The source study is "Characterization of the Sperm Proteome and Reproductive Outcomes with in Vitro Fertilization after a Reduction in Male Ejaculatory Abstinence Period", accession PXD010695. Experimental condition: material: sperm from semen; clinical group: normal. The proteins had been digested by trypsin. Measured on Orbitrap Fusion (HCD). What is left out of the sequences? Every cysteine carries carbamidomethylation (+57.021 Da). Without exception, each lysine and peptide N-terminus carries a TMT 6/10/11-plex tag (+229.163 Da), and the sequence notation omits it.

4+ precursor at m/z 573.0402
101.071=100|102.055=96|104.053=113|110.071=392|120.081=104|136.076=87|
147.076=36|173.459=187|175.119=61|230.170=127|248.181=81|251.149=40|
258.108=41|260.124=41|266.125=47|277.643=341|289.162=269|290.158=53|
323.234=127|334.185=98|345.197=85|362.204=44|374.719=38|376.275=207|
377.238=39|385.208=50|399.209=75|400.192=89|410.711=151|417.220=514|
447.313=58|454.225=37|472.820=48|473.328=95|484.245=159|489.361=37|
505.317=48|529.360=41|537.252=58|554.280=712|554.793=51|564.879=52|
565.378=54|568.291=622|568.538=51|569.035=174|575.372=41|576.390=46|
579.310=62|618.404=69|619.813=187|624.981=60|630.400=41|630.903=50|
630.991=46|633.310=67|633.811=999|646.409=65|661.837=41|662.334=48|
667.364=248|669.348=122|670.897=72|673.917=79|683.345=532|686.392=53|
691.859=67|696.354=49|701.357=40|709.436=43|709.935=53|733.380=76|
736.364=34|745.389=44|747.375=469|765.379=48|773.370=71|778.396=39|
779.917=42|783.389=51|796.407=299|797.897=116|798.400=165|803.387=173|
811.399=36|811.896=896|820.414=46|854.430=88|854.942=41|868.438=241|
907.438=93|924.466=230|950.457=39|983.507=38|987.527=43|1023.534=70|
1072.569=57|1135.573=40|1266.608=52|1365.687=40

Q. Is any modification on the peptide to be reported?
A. None to report.

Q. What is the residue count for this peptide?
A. Residue count: 18.

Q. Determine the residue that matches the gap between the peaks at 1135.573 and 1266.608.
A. A residue mass of 131.040, that of methionine (M), matches the observed gap of 131.035.

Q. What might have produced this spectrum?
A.
1. DGFRDFPAMVQELHQGGR, 99%

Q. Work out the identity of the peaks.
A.
101.071 immonium Q
102.055 immonium E
104.053 immonium M
110.071 immonium H
120.081 immonium F
175.119 y(1)
230.170 cleaved tag
251.149 internal-LH
258.108 internal-QE
266.125 internal-HQ
277.643 y(5)^2+
289.162 y(3)
334.185 y(6)^2+
345.197 b(1)
399.209 y(4)-H2O
400.192 y(4)-NH3
410.711 b(5)^2+
417.220 y(4)
454.225 y(8)-NH3^2+
484.245 b(6)^2+
537.252 y(5)-NH3
554.280 y(5)
568.291 b(8)^2+
568.538 prec-H2O^4+
624.981 b(14)^3+
633.811 b(9)^2+
661.837 y(12)^2+
662.334 y(12)^2+ isotope
667.364 y(6)
683.345 b(10)^2+
747.375 b(11)^2+
778.396 y(7)-H2O
796.407 y(7)
803.387 b(5)-NH3
811.896 b(12)^2+
820.414 b(5)
868.438 b(13)^2+
907.438 y(8)-NH3
924.466 y(8)
950.457 b(6)-NH3
1023.534 y(9)
1135.573 b(8)
1266.608 b(9)
1365.687 b(10)

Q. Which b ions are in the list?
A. b1, b5, b6, b8, b9, b10, b11, b12, b13 and b14.

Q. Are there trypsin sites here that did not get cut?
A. 1: after R4.